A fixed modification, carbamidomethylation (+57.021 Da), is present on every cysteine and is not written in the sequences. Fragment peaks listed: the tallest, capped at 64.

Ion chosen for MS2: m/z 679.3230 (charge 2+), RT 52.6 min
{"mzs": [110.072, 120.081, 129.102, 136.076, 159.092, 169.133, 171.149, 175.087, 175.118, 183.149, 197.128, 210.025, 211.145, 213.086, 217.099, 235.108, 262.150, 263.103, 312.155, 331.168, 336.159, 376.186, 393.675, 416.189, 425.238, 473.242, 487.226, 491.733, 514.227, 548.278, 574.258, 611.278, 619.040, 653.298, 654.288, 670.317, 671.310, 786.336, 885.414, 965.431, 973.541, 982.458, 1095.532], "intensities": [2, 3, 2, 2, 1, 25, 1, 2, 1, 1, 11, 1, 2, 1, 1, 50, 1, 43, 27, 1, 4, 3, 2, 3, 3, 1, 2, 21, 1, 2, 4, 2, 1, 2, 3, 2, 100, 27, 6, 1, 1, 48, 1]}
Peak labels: y1 +R 175.118, y4 +SN(-17.03)G 416.189, y5 +A 487.226, y6 +S 574.258, y7 +P 671.310, y7++ 336.159, y8 +D 786.336, y8++ 393.675, y9 +V 885.414, y10 +P 982.458, y10++ 491.733, y11++ +L 548.278, b2 +DF 263.103, b3 +L 376.186, b4 +P 473.242, y7-H2O 653.298, y7-NH3 654.288, y10-NH3 965.431, a2 235.108, precursor-H2O++ 670.317, internal PV-CO 169.133, internal LP-CO 183.149, internal PV 197.128, internal LP 211.145, internal DP 213.086, internal PVD 312.155, internal LPVD 425.238, immonium F 120.081
Peptide candidates:
* DFLPVDPSASN(-17.03)GR [70%]
* another sequence or form [30%]
Precursor neutral mass: 1356.631 Da

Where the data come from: Species listed for the study: Mus musculus and Rattus norvegicus. The protease used was trypsin.